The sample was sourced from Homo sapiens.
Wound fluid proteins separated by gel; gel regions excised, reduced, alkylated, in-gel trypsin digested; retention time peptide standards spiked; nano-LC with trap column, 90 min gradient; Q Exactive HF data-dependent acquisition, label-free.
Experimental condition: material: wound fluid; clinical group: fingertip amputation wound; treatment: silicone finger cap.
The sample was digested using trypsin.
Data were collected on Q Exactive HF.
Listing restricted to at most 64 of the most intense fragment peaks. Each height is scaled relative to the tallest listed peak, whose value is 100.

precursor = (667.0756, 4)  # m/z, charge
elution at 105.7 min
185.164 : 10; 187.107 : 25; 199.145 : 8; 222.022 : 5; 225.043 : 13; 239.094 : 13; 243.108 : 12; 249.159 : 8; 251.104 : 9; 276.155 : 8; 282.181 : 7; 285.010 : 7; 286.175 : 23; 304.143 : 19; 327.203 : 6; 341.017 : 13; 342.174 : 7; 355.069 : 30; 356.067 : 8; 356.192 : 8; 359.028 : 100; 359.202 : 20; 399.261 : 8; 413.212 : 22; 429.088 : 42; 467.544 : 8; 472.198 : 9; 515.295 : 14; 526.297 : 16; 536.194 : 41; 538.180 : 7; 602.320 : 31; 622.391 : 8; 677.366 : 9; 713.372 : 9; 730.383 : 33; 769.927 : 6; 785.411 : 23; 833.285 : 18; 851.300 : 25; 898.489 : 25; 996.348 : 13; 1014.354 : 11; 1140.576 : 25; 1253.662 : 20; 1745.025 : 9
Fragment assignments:
y2	276.155
y3	413.212
y4	526.297
y7	898.489
y9	1140.576
y10	1253.662
y13^2+	769.927
b4	536.194
b7	851.300
b8	1014.354
b7-H2O	833.285
b8-H2O	996.348
internal SVV	286.175
internal VLN	327.203
internal LNQ	356.192
internal LSVV	399.261
Proposed peptide: RMPC(triox)AEDYLSVVLNQLC(cam)VLHEK
Posterior probability: 0.85
Modified residues: trioxidation on C4 and carbamidomethylation on C17 | Calculated mass: 2664.2710 Da | Backbone bonds with an ion: 10 of 21 | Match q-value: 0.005 | Precursor neutral mass: 2664.273 Da | Order not fixed by the main ion series: R1-C4, A5-D7, S10-V12, N14-Q15, L16-V18, E21-K22